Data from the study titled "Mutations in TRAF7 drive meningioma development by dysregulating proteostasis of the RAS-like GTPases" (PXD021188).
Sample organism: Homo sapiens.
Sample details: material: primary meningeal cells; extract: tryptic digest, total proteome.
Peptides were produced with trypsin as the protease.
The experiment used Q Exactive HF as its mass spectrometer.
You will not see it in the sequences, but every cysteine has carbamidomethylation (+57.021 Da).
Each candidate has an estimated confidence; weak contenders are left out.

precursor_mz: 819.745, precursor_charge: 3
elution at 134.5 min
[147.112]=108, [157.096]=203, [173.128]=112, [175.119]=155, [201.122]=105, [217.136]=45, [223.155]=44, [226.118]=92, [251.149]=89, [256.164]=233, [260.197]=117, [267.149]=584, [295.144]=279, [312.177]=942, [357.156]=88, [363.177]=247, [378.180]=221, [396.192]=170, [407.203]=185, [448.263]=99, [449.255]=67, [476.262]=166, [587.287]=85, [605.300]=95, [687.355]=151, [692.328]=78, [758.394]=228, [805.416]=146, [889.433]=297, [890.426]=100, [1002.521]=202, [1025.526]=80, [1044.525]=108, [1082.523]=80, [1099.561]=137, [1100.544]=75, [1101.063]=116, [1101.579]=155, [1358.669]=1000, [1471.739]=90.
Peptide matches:
  FFTVEPQHIPCVLMAFLDHR (prob. 0.99)
Mods: only the fixed ones
Calculated monoisotopic mass: 2456.2133 Da
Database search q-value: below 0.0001
Protein's organism: Homo sapiens
Measured neutral mass: 2456.213 Da
Stretches of unproven order: V4-H8, P10-C11, F16-D18
Peak assignments: 173.128 [internal TV-CO], 175.119 [y1+], 201.122 [internal TV], 223.155 [internal HI-CO], 226.118 [internal PQ], 251.149 [internal HI], 267.149 [a2+], 295.144 [b2+], 312.177 [y2+], 357.156 [internal PCV], 363.177 [internal PQH], 378.180 [b3-H2O+], 396.192 [b3+], 476.262 [internal PQHI], 687.355 [y5+], 758.394 [y6+], 889.433 [y7+], 1002.521 [y8+], 1082.523 [b9-NH3+], 1099.561 [b9+], 1101.579 [y9+], 1358.669 [y11+], 1471.739 [y12+]